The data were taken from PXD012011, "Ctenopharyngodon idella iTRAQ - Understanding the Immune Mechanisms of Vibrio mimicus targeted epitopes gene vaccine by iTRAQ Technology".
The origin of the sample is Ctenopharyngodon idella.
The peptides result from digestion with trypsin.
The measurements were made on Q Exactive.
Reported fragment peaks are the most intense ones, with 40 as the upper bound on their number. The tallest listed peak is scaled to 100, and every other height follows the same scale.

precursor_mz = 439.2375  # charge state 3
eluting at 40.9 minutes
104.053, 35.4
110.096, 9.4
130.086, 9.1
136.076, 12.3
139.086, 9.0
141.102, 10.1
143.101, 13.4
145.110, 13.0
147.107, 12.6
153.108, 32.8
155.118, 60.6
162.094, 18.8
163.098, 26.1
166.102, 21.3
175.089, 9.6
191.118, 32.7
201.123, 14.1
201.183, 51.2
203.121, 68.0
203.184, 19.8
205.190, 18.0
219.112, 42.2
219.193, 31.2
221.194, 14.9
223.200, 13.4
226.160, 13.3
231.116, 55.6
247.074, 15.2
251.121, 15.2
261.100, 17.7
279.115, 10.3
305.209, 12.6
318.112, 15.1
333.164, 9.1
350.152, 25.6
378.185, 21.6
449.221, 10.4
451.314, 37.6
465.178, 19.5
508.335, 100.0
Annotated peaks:
mz,ion
451.31,y1 +K(+304.21)
226.16,y1^2+
508.34,y2 +G
231.12,b2 +VM
378.19,b3 +F
449.22,b4 +A
203.12,a2
318.11,internal-AMD
350.15,internal-MFA
465.18,internal-FAMD
104.05,imm(M)
305.21,cleaved tag
Proposed peptide: VMFAMDIGK(+304.21) - good, 95%
Mods: an iTRAQ 8-plex tag on K9
Monoisotopic mass: 1314.6983 Da
Bond coverage: 5 of 8
Precursor neutral mass: 1314.691 Da
Stretches of unproven order: V1-M2, M5-I7